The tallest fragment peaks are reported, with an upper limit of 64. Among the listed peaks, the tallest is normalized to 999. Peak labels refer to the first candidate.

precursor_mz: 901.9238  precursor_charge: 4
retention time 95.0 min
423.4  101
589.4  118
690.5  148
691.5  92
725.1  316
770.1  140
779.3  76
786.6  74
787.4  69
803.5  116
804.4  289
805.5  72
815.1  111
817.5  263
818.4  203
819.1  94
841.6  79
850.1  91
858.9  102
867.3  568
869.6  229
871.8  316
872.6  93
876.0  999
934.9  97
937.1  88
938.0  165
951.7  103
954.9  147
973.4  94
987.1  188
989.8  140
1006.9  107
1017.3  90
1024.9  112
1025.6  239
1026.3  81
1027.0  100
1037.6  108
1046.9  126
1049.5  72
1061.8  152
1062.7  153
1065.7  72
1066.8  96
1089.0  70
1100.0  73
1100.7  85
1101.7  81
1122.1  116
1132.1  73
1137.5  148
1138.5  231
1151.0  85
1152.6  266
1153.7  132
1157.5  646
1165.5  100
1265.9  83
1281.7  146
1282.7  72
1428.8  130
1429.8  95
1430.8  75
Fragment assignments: 589.4 -> y_5, 690.5 -> y_6 +T, 804.4 -> y_7 +N, 951.7 -> y_8 +F, 1065.7 -> y_9 +N, 1152.6 -> y_10 +S, 1281.7 -> y_11 +E, 1428.8 -> y_12 +F, 779.3 -> y_13++ +K, 850.1 -> y_15++ +AA, 937.1 -> y_16++ +C[+71.0371], 1061.8 -> y_27+++, 1100.0 -> y_28+++ +D, 423.4 -> b_4, 817.5 -> b_14++, 867.3 -> b_15++ +V, 989.8 -> b_17++ +C[+71.0371]A, 1024.9 -> b_18++ +A, 1089.0 -> b_19++ +K, 934.9 -> b_24+++, 786.6 -> y_7-H2O, 805.5 -> y_7 isotope, 1153.7 -> y_10 isotope, 1282.7 -> y_11 isotope
Plausible peptides:
1. HGLDNYRGYSLGNWVC[+71.0371]AAKFESNFNTQATNR, probability 85%
Elemental formula: C157H230N48O49S; Theoretical neutral mass: 3603.6702 Da; Error: -1.1 ppm; Matched intensity: 35%; Cleavages seen: 15 of 30; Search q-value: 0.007; Protein match: Lysozyme C (LYZ, P00698); Location: 33-63; Neutral mass: 3603.666 Da; Stretches of unproven order: H1-L3, N5-W14, Q27-R31

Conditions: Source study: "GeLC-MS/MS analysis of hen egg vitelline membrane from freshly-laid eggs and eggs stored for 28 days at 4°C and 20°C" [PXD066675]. This sample is of Gallus gallus origin. Sample details: strain: Lohmann Tradition laying hens; material: egg vitelline membrane; time: 28 days storage; treatment: storage at 4 °C. Digestion: trypsin. Instrument | LTQ Orbitrap Velos. Fragment tolerance: 0.5 m/z.